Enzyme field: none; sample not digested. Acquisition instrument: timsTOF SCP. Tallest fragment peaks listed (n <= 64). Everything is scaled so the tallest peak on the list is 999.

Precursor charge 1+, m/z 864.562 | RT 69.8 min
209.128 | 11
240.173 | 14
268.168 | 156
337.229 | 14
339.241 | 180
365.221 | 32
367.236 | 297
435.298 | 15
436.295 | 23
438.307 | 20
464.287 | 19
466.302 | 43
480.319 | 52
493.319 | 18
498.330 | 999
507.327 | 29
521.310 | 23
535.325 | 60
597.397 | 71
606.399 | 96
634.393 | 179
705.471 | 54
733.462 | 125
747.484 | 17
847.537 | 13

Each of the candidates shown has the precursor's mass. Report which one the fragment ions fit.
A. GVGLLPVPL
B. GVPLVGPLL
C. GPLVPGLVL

C, sequence GPLVPGLVL.

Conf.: very high
Assigned peaks: 240.173 [a3], 268.168 [b3], 339.241 [a4], 367.236 [b4], 436.295 [a5], 464.287 [b5], 493.319 [a6], 498.330 [y5], 521.310 [b6], 597.397 [y6], 606.399 [a7], 634.393 [b7], 705.471 [a8], 733.462 [b8], 847.537 [precursor-NH3]